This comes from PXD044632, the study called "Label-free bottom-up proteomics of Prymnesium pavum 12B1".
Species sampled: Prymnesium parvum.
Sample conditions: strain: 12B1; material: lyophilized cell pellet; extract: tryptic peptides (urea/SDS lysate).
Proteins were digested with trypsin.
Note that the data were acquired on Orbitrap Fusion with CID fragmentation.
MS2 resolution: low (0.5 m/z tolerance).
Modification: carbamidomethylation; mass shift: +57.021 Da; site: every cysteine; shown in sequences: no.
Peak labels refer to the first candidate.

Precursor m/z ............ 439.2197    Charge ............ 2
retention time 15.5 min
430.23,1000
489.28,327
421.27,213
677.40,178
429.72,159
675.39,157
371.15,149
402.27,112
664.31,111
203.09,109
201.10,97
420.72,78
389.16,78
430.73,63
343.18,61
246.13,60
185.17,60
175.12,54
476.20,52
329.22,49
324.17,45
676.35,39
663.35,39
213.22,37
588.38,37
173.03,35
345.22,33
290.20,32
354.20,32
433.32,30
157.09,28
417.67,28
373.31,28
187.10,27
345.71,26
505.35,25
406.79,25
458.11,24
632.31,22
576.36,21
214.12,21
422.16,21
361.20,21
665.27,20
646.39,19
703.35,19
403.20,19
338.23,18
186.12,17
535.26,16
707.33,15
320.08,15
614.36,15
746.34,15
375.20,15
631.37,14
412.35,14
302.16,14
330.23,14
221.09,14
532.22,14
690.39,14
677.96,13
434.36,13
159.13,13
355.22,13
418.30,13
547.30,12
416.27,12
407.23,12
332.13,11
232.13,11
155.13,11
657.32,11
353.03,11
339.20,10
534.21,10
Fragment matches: y2 246.13 | y3 345.22 | y4 402.27 | y5 489.28 | y6 588.38 | y7 675.39 | b2 203.09 | b3 290.20 | b4 389.16 | b5 476.20 | b7 632.31 | y1-H2O 157.09 | b2-H2O 185.17 | b4-H2O 371.15 | b5-H2O 458.11 | a4 361.20 | parent-H2O 2+ 430.23 | y4 isotope 403.20 | y7 isotope 676.35
Best hit: SDSVSGVAR (99%)
Formula: C34H60N12O15
Mass error: -6.0 ppm
Protein: Lysine decarboxylase (AB1Y20_019862, A0AB34JWA0)
Location: 144-152
Observed mass: 876.425 Da